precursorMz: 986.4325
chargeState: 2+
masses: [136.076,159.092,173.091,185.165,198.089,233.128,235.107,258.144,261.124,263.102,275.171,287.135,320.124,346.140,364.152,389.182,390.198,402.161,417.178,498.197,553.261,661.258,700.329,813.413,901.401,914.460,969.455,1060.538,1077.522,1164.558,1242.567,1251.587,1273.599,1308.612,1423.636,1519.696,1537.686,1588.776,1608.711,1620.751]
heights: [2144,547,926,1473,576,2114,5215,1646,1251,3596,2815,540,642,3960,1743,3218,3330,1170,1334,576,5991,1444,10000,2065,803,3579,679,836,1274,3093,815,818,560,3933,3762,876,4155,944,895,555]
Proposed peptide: DFTANDGSSYTIFYDQK
Confidence: high
Modifications: none
Molecular formula: C88H122N20O32
Residues the ladder does not order: D1-F2, Q16-K17
Assignments:
275.17: y2+
390.20: y3+
553.26: y4+
700.33: y5+
813.41: y6+
914.46: y7+
1077.52: y8+
1164.56: y9+
1251.59: y10+
1308.61: y11+
1423.64: y12+
1537.69: y13+
1608.71: y14+
263.10: b2+
364.15: b3+
258.14: y2-NH3+
346.14: b3-H2O+
417.18: b4-H2O+
235.11: a2+
173.09: TA internal
287.14: TAN internal
402.16: TAND internal
136.08: imm. Y

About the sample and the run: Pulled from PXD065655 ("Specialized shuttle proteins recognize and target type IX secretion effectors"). Biological source: Flavobacterium johnsoniae. Recorded for this sample: strain: CJ1827 (streptomycin-resistant derivative of ATCC 17061); material: cell lysate; medium: Casitone Yeast Extract (CYE); extract: anti-GFP co-immunoprecipitation after DSSO cross-linking. Protease used: trypsin. Data were collected on Q Exactive Plus. Where isotope peaks gave a fragment's charge, it was converted to its singly charged m/z.